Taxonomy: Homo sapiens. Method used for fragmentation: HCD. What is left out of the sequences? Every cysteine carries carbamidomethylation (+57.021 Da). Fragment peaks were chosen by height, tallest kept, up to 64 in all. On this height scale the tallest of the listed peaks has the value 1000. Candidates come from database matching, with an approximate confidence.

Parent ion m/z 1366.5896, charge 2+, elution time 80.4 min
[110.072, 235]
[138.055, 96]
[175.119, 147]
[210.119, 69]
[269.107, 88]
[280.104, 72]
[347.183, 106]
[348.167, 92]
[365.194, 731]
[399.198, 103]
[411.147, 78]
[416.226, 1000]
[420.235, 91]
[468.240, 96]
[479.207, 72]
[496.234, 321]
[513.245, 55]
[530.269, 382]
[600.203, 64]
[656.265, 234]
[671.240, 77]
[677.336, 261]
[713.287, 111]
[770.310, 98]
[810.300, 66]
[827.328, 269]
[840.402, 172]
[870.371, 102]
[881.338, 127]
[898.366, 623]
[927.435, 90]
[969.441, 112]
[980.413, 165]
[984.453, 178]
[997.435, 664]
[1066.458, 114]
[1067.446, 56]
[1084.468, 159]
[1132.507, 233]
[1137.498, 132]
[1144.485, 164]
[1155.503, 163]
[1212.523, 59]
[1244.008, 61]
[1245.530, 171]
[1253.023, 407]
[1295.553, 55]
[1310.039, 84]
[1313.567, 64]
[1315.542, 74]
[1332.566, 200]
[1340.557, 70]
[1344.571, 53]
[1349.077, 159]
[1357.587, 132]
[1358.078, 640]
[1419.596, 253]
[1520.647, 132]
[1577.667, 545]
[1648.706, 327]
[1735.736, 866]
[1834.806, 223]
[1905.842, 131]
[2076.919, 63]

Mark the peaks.
  110.072 imm. H
  175.119 y1
  269.107 int. HM
  347.183 b3-H2O
  348.167 b3-NH3
  365.194 b3
  399.198 y4-NH3
  416.226 y4
  468.240 a4
  479.207 b4-NH3
  496.234 b4
  513.245 y5-NH3
  530.269 y5
  656.265 b5
  677.336 y6
  713.287 b6
  810.300 b7-NH3
  827.328 b7
  840.402 y7
  870.371 a8
  881.338 b8-NH3
  898.366 b8
  927.435 y8
  969.441 a9
  980.413 b9-NH3
  984.453 y9
  997.435 b9
  1066.458 b10-H2O
  1067.446 b10-NH3
  1084.468 b10
  1137.498 b11-H2O
  1144.485 y10
  1155.503 b11
  1212.523 b12
  1244.008 y24-H2O++
  1245.530 y11
  1253.023 y24++
  1295.553 b13-H2O
  1310.039 y25++
  1313.567 b13
  1315.542 y12-NH3
  1332.566 y12
  1357.587 p-H2O++
  1358.078 p-NH3++
  1419.596 y13
  1520.647 y14
  1577.667 y15
  1648.706 y16
  1735.736 y17
  1834.806 y18
  1905.842 y19
  2076.919 y21

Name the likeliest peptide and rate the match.
INHMCGNAVSAGTSSTCGSYFNPGSR
Match probability: 0.99

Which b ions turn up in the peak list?
b3, b4, b5, b6, b7, b8, b9, b10, b11, b12 and b13.

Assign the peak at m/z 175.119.
For m/z 175.119, the assignment is y1: the last residue (R), charge 1+.

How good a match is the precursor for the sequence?
Since the calculated m/z is 1366.5841, the error works out to +4.0 ppm.